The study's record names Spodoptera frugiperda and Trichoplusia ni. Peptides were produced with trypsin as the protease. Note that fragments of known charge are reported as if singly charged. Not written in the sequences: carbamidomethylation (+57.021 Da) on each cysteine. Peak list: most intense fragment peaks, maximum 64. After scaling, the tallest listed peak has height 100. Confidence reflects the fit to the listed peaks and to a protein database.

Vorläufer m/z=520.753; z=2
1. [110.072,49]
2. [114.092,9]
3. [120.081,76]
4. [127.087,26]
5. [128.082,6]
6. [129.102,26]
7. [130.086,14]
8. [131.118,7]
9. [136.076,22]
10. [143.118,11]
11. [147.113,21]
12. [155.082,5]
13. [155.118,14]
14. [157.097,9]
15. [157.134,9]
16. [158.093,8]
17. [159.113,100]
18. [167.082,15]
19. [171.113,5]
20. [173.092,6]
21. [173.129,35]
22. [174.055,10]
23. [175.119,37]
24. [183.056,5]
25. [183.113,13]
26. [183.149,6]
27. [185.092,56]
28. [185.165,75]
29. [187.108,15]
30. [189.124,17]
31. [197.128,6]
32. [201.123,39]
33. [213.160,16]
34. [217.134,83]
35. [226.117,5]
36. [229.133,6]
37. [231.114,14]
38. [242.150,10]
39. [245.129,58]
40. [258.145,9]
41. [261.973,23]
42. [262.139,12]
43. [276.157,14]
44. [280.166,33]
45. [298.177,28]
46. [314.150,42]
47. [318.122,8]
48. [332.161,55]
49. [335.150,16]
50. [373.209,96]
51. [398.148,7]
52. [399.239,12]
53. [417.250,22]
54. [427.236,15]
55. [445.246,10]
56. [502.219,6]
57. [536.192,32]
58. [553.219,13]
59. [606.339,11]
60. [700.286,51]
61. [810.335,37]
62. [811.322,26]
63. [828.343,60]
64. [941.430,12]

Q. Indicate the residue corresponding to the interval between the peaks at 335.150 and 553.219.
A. The residue mass of tryptophan (W) with dioxidation is 218.069, which matches the gap of 218.069.

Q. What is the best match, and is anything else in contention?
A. VLQFW(diox)CR [0.90]

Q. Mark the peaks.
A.
175.119	y1
335.150	y2
553.219	y3
700.286	y4
828.343	y5
941.430	y6
213.160	b2
158.093	y1-NH3
318.122	y2-NH3
536.192	y3-NH3
811.322	y5-NH3
185.165	a2
120.081	imm(F)

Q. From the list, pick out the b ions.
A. b2.